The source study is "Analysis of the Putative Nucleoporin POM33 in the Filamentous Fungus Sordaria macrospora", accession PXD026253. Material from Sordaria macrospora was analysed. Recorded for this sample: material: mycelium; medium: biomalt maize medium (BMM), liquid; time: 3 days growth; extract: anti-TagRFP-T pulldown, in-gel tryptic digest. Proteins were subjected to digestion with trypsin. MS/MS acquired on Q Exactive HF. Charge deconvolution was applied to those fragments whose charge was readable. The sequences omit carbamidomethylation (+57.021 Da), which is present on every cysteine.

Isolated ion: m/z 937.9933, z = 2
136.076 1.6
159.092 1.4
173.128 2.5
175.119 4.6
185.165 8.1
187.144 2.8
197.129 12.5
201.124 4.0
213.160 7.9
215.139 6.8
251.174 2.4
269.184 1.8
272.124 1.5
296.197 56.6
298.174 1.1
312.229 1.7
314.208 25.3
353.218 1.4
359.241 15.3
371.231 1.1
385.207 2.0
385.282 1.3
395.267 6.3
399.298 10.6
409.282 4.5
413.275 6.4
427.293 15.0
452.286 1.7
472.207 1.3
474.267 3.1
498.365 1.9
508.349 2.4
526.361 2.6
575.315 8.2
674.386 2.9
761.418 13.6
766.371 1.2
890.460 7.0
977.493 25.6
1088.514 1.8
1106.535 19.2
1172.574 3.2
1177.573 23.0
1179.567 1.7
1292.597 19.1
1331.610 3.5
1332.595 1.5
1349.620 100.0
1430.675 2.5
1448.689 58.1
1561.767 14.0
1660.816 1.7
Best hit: LTVIVGDAESESVTDALR [secure, 99%]
Formula: C79H135N21O31 | Error: +4.7 ppm | Intensity explained: 94% | Bond coverage: 15 of 17 | Protein's organism: Sordaria macrospora | Neutral mass: 1873.972 Da
Peak identities:
136.076 1.6 unassigned
159.092 1.4 unassigned
173.128 2.5 int. TV-CO
175.119 4.6 y1
185.165 8.1 int. VI-CO
187.144 2.8 a2
197.129 12.5 b2-H2O
201.124 4.0 int. TV
213.160 7.9 int. VI
215.139 6.8 b2
251.174 2.4 unassigned
269.184 1.8 unassigned
272.124 1.5 int. VGD
296.197 56.6 b3-H2O
298.174 1.1 unassigned
312.229 1.7 int. VIV
314.208 25.3 b3
353.218 1.4 unassigned
359.241 15.3 y3
371.231 1.1 unassigned
385.207 2.0 int. IVGD
385.282 1.3 unassigned
395.267 6.3 unassigned
399.298 10.6 a4
409.282 4.5 b4-H2O
413.275 6.4 int. TVIV
427.293 15.0 b4
452.286 1.7 unassigned
472.207 1.3 unassigned
474.267 3.1 y4
498.365 1.9 a5
508.349 2.4 b5-H2O
526.361 2.6 b5
575.315 8.2 y5
674.386 2.9 y6
761.418 13.6 y7
766.371 1.2 unassigned
890.460 7.0 y8
977.493 25.6 y9
1088.514 1.8 y10-H2O
1106.535 19.2 y10
1172.574 3.2 unassigned
1177.573 23.0 y11
1179.567 1.7 unassigned
1292.597 19.1 y12
1331.610 3.5 y13-H2O
1332.595 1.5 y13-NH3
1349.620 100.0 y13
1430.675 2.5 y14-H2O
1448.689 58.1 y14
1561.767 14.0 y15
1660.816 1.7 unassigned